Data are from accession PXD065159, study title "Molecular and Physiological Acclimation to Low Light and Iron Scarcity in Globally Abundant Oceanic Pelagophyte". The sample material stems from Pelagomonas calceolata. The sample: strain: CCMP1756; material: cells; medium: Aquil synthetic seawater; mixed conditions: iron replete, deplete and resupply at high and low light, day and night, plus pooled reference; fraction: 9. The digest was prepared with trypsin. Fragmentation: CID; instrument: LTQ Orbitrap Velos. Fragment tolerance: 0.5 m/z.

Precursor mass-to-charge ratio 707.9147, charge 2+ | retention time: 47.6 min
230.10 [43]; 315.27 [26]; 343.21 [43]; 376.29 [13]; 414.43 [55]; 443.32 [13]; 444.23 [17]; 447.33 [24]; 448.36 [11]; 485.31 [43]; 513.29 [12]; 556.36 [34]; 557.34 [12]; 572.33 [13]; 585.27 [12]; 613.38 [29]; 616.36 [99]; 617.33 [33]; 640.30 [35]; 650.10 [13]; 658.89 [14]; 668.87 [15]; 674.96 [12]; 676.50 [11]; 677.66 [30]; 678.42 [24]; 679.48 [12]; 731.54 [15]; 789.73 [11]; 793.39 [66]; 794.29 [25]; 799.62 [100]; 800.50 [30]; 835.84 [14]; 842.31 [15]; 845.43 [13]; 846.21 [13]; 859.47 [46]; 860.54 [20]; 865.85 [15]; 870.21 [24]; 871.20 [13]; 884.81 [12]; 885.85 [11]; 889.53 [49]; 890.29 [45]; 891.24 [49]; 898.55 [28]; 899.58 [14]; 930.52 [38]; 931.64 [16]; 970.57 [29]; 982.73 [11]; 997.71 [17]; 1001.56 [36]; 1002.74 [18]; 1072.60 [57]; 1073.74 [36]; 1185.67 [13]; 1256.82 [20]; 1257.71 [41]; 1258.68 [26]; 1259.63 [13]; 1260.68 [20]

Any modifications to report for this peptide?
Yes, this peptide has a TMT 6/10/11-plex tag on the N-terminus.

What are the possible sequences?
{"(tmt)-LAAAGADVVATAR": "99%"}

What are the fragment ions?
315.27 a1, 343.21 b1, 414.43 b2, 485.31 b3, 556.36 b4, 557.34 b4 iso1, 613.38 b5, 616.36 y6, 617.33 y6 iso1, 731.54 y7, 859.47 y9, 860.54 y9 iso1, 898.55 b8, 899.58 b8 iso1, 930.52 y10, 931.64 y10 iso1, 997.71 b9, 1001.56 y11, 1002.74 y11 iso1, 1072.60 y12, 1073.74 y12 iso1

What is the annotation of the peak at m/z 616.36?
The ion y6 accounts for m/z 616.36: the last 6 residues (VVATAR), charge 1+.

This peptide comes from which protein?
Protochlorophyllide reductase (PECAL_1P11870, A0A8J2S7Q7), residues 83 to 95.